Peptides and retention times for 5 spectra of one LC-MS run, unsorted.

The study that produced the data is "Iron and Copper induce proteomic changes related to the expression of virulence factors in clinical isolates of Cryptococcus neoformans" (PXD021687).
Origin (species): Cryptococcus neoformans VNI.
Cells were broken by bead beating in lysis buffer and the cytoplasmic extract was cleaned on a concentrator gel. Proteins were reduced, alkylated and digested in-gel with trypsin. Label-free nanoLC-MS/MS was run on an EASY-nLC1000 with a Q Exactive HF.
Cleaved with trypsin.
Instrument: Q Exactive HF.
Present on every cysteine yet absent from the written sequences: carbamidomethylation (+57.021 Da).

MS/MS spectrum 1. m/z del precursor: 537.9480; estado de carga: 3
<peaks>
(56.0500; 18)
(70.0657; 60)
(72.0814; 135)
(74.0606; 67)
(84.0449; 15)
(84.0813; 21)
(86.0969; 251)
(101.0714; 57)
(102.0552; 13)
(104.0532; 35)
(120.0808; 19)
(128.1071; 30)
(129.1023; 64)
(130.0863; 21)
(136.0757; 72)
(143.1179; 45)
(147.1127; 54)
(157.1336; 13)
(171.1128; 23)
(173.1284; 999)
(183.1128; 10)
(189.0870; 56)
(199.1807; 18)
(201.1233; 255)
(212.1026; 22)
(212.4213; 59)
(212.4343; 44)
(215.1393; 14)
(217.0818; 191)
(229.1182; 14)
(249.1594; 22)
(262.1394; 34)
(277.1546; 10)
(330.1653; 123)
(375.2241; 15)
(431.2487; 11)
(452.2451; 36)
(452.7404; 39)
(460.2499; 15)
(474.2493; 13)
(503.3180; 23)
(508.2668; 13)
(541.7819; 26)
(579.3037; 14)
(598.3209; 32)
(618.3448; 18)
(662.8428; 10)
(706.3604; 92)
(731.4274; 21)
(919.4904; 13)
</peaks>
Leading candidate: TVSELYGMLDKLDK (confident, 99%)
Annotation:
173.1284,a2
201.1233,b2
86.0969,immonium L/I
217.0818,int(SE)
72.0814,immonium V
330.1653,int(SEL)
706.3604,y12++
136.0757,immonium Y
74.0606,y1++
129.1023,y1-H2O
189.0870,int(SE-CO)
147.1127,y1
104.0532,immonium M
262.1394,y2
598.3209,y10++
541.7819,y9++
503.3180,y4
249.1594,int(LY-CO)
84.0813,immonium K-NH3
130.0863,y1-NH3
731.4274,y6
618.3448,y5
84.0449,immonium E-H2O
375.2241,y3
460.2499,y8++
229.1182,int(LD)
919.4904,y8
102.0552,immonium E
183.1128,b2-H2O
277.1546,int(LY)
662.8428,y11++
RT (min): 98.8

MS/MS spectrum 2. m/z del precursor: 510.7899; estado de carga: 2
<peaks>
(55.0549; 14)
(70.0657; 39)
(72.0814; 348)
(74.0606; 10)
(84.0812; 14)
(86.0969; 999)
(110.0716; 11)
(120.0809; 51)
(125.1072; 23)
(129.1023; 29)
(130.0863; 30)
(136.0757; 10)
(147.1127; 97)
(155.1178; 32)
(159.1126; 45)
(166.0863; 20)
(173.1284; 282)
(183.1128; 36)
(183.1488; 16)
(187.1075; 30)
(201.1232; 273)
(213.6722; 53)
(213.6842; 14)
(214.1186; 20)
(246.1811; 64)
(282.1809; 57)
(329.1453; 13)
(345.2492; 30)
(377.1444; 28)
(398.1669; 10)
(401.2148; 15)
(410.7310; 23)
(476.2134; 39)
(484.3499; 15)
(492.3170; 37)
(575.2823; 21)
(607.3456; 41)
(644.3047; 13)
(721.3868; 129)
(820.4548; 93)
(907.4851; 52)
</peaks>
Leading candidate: LSVNDFVVK (confident, 99%)
Annotation:
86.0969,immonium L/I
72.0814,immonium V
173.1284,a2
201.1232,b2
721.3868,y6
147.1127,y1
820.4548,y7
246.1811,y2
282.1809,b3-H2O
907.4851,y8
120.0809,immonium F
159.1126,int(SV-CO)
607.3456,y5
476.2134,int(VNDF)
492.3170,y4
183.1128,b2-H2O
187.1075,int(SV)
130.0863,y1-NH3
345.2492,y3
129.1023,y1-H2O
377.1444,int(NDF)
410.7310,y7++
214.1186,int(VN)
84.0812,immonium K-NH3
329.1453,int(VND)
RT (min): 82.3

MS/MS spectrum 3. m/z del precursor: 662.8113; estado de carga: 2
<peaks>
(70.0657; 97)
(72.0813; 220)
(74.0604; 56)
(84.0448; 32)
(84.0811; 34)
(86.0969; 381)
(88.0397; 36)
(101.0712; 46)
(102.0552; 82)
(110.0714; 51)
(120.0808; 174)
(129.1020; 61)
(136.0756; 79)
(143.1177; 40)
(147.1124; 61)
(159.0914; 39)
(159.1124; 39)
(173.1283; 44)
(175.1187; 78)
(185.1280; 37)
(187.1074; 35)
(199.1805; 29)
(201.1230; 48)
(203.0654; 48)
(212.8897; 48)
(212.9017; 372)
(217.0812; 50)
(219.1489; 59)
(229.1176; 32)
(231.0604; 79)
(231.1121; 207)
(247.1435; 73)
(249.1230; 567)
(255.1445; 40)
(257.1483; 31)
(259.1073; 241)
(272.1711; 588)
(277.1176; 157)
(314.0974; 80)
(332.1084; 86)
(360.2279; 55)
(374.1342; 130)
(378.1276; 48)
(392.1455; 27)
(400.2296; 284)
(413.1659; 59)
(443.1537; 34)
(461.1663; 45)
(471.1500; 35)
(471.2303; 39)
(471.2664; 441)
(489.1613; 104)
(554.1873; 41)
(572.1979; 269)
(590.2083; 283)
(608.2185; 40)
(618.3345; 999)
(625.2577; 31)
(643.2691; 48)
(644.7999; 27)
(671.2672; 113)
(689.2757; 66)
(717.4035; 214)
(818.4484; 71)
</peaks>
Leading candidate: EFDDTVFAQPR (confident, 99%)
Annotation:
618.3345,y5
272.1711,y2
249.1230,a2
471.2664,y4
400.2296,y3
590.2083,b5-H2O
259.1073,b2-H2O
72.0813,immonium V
717.4035,y6
120.0808,immonium F
277.1176,b2
374.1342,b3-H2O
489.1613,b4-H2O
70.0657,immonium P
332.1084,int(DDT)
102.0552,a1
314.0974,int(DDT-H2O)
231.0604,int(DD)
175.1187,y1
247.1435,int(VF)
818.4484,y7
689.2757,b6-H2O
219.1489,int(VF-CO)
74.0604,immonium T
217.0812,int(DT)
201.1230,int(TV)
378.1276,int(FDD)
203.0654,int(DD-CO)
101.0712,immonium Q
173.1283,int(TV-CO)
608.2185,b5
255.1445,y2-NH3
88.0397,immonium D
84.0448,immonium E-H2O
392.1455,b3
RT (min): 77.9

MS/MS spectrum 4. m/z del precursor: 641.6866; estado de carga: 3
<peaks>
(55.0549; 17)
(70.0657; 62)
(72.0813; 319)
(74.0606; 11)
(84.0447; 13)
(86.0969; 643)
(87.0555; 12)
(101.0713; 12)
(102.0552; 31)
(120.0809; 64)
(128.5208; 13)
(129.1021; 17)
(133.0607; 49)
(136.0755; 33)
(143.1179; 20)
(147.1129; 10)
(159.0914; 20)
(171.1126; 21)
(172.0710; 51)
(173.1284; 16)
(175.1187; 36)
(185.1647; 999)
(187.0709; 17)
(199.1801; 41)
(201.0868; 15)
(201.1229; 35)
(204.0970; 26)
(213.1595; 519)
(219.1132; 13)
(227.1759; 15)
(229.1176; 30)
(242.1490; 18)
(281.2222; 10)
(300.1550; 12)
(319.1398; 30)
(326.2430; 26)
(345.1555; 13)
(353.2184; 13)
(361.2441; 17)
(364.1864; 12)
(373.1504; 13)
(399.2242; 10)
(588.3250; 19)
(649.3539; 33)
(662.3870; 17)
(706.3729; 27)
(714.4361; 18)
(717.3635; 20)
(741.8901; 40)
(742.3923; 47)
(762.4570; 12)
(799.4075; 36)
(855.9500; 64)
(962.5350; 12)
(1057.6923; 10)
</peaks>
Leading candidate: VILDANPVLRDEWLNR (confident, 99%)
Annotation:
185.1647,a2
86.0969,immonium L/I
213.1595,b2
72.0813,immonium V
855.9500,y14++
70.0657,immonium P
742.3923,y12++ isotope
199.1801,int(IL-CO)
741.8901,y12++
799.4075,y13++
175.1187,y1
201.1229,int(LD-CO)
649.3539,y10++
102.0552,immonium E
229.1176,int(LD)
706.3729,y11++
326.2430,b3
717.3635,y5
159.0914,immonium W
588.3250,y4
187.0709,int(DA)
227.1759,int(IL)
84.0447,immonium E-H2O
300.1550,int(LDA)
87.0555,immonium N
RT (min): 97.2

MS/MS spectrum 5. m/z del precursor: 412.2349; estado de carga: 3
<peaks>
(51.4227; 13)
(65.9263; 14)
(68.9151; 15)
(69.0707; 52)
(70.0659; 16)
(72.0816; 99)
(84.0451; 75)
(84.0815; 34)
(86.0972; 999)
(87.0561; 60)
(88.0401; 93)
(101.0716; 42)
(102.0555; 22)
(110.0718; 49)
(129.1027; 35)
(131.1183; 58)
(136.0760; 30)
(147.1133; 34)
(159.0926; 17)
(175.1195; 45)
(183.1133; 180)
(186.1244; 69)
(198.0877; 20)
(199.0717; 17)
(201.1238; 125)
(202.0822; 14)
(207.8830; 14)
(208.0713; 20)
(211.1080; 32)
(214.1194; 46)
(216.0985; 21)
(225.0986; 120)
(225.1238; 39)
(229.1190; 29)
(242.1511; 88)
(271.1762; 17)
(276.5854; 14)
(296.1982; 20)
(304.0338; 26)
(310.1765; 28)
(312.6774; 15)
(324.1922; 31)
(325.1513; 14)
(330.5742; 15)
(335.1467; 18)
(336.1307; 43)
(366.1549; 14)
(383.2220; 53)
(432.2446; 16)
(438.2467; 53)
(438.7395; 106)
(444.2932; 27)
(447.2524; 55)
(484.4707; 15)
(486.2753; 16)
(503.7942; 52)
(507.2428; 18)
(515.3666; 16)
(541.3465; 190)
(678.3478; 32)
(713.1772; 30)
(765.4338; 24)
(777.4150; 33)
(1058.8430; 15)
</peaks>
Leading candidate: EVIQSHPGLVR (confident, 99%)
Annotation:
86.0972,immonium L/I
541.3465,y5
201.1238,a2
225.0986,int(SH)
438.7395,y8-NH3++
72.0816,immonium V
242.1511,int(IQ)
84.0451,immonium E-H2O
447.2524,y8++
383.2220,y7++
438.2467,y8-H2O++
503.7942,y9++
110.0718,immonium H
175.1195,y1
101.0716,immonium Q
211.1080,b2-H2O
324.1922,b3-H2O
229.1190,b2
444.2932,y4
765.4338,y7
102.0555,a1
216.0985,int(QS)
198.0877,int(QS-H2O)
271.1762,y5++
70.0659,immonium P
RT (min): 36.3